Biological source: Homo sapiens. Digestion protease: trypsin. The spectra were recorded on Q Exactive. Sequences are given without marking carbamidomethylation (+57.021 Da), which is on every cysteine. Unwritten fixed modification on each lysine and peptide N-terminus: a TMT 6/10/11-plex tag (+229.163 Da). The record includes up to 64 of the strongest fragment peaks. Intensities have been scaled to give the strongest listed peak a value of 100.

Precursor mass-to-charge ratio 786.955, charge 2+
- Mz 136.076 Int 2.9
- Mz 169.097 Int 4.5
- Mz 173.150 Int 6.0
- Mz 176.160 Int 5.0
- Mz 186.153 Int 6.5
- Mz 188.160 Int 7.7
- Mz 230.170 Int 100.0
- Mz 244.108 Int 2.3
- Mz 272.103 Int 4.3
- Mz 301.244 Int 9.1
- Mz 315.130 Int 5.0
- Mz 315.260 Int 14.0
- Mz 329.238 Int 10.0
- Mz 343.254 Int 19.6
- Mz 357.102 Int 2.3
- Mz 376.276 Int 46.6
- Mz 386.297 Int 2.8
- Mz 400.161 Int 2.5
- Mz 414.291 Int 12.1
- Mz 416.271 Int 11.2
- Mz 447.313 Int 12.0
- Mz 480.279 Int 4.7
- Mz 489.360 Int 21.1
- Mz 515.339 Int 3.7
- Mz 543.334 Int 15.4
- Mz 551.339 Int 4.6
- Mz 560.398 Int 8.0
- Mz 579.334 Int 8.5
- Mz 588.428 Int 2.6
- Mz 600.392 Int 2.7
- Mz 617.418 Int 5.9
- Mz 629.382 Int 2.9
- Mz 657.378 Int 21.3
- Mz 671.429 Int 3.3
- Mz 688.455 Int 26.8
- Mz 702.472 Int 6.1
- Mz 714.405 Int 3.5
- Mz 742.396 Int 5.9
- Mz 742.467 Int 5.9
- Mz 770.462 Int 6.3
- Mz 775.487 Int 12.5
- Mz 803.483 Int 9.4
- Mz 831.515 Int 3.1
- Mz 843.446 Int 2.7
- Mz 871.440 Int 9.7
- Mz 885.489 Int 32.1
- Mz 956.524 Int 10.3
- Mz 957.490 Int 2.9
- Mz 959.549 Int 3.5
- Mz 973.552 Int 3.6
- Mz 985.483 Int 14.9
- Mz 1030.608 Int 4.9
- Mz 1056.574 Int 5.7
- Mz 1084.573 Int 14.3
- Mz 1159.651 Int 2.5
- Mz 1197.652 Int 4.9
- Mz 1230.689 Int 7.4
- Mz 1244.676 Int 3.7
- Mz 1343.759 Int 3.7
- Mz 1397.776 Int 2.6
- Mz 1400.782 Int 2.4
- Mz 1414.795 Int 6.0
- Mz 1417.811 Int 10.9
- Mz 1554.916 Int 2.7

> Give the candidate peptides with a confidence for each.
1. VSYYENVIK: 0.99

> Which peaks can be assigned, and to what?
y1	376.28
y2	489.36
y3	588.43
y4	702.47
y5	831.52
y8	1244.68
b1	329.24
b2	416.27
b3	579.33
b4	742.40
b5	871.44
b6	985.48
a1	301.24
a3	551.34
a4	714.41
a5	843.45
a6	957.49
imm(Y)	136.08
tag ion	230.17

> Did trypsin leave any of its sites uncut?
Zero.

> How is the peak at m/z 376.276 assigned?
At m/z 376.276 the ion is y1, which denotes the last residue (K), charge 1+.